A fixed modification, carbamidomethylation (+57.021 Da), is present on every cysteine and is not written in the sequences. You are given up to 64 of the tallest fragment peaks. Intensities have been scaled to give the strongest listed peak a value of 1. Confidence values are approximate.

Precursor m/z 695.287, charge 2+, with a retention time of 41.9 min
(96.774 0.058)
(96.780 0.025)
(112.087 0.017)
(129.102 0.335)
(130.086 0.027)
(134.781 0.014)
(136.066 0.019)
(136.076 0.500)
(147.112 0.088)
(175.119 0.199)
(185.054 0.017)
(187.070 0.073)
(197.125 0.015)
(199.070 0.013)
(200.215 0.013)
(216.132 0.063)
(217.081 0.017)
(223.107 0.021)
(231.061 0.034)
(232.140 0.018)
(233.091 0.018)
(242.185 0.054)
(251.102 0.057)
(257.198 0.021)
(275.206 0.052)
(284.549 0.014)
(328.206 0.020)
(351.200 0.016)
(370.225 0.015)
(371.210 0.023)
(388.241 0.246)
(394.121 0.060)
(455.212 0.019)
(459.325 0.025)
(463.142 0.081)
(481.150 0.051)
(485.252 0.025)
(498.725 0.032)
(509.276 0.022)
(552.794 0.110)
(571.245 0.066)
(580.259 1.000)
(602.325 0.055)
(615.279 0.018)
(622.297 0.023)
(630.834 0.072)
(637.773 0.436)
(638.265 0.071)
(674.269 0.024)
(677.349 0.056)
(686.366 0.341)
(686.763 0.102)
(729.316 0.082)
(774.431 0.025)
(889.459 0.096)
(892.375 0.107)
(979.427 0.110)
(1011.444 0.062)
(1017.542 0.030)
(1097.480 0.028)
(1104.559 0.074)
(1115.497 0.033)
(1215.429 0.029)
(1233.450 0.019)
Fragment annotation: {"175.119": "y1", "388.241": "y3", "455.212": "y7(2+)", "498.725": "y8(2+)", "580.259": "y9(2+)", "637.773": "y10(2+)", "231.061": "b2", "394.121": "b3", "371.210": "y3-17", "485.252": "y4-18", "615.279": "y5-17", "979.427": "y8-17", "463.142": "b4-18", "223.107": "int(YS-28)", "233.091": "int(YS-18)", "251.102": "int(YS)", "112.087": "Imm-R-17", "136.076": "Imm-Y"}
Likeliest peptide: DDYSYNEDGRR
Reliability: very high, 99%
PTMs: none
Monoisotopic mass: 1388.5593 Da
Share of listed intensity explained: 53%
Cleavages seen: 6 of 10
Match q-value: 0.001
Source protein: Colicin I receptor (cirA, P17315)
Organism: Escherichia coli
Measured neutral mass: 1388.559 Da

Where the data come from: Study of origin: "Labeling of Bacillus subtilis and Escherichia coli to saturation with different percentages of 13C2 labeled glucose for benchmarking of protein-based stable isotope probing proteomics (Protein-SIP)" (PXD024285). The study's record names Escherichia coli and Bacillus subtilis subsp. subtilis 6051-HGW. Conditions of this sample: strain: K12; material: cells; medium: M9 minimal medium with glucose; treatment: glucose-2-13C labeling; dose: 0% 13C2 glucose (natural abundance). Protease used: trypsin. Mass spectrometer Q Exactive Plus, fragmentation HCD.